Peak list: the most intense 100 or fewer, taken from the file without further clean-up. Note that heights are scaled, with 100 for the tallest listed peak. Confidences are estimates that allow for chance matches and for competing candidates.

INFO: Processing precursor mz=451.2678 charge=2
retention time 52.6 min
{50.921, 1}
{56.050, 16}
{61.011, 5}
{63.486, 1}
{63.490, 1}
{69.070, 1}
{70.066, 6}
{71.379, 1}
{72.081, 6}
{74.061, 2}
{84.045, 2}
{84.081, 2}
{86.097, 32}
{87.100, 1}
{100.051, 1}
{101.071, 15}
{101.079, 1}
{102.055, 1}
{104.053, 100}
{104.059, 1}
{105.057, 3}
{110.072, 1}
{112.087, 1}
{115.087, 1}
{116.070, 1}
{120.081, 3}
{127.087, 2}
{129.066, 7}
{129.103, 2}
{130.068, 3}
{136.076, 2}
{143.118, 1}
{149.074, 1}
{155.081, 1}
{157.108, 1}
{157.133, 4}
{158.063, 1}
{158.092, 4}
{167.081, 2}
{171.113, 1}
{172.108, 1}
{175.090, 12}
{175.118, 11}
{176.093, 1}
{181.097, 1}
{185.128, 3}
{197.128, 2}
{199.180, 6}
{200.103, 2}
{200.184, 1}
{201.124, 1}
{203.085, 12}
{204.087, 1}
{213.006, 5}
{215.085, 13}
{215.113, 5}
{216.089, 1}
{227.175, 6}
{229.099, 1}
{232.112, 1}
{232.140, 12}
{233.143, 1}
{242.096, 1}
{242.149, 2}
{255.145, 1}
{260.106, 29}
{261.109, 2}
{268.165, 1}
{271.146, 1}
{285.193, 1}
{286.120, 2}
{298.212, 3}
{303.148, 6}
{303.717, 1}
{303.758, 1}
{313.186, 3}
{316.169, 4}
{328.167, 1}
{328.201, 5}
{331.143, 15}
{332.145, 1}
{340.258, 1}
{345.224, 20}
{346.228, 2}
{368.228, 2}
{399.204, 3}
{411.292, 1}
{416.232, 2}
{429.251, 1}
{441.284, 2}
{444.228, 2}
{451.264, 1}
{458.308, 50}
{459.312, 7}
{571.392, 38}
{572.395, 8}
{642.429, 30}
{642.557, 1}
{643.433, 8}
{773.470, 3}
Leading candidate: GAMAIILGR (99%)
Mods: none; Intensity explained: 81%; Bond coverage: 7 of 8; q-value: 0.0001; From protein: DedA family protein (FTRO_0012290, A0A3F3HD09); Protein's organism: Fructobacillus tropaeoli; Residues whose order the peaks leave open: G1-A2
Matched peaks:
mz,ion
86.097,L/I immonium
87.100,L/I immonium isotope
101.071,a2
104.053,M immonium
105.057,M immonium isotope
112.087,R-NH3 immonium
129.066,b2
143.118,int LG-CO
157.108,y1-H2O
157.133,int AI-CO
158.092,y1-NH3
171.113,int LG
175.090,int AM-CO
175.118,y1
176.093,int AM-CO isotope
185.128,int AI
199.180,int II-CO
200.184,int II-CO isotope
203.085,int AM
204.087,int AM isotope
215.113,y2-NH3
227.175,int II
232.112,a3
232.140,y2
233.143,y2 isotope
242.096,b3-H2O
260.106,b3
261.109,b3 isotope
298.212,int AII
303.148,a4
316.169,int MAI
328.201,y3-NH3
331.143,b4
332.145,b4 isotope
340.258,int IIL
345.224,y3
346.228,y3 isotope
416.232,a5
429.251,int MAII
441.284,y4-NH3
444.228,b5
458.308,y4
459.312,y4 isotope
571.392,y5
572.395,y5 isotope
642.429,y6
643.433,y6 isotope
773.470,y7

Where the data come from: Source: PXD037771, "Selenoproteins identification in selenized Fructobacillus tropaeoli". This sample is of Fructobacillus tropaeoli origin. Digestion enzyme: trypsin. Instrument = Q Exactive HF; fragmentation = HCD.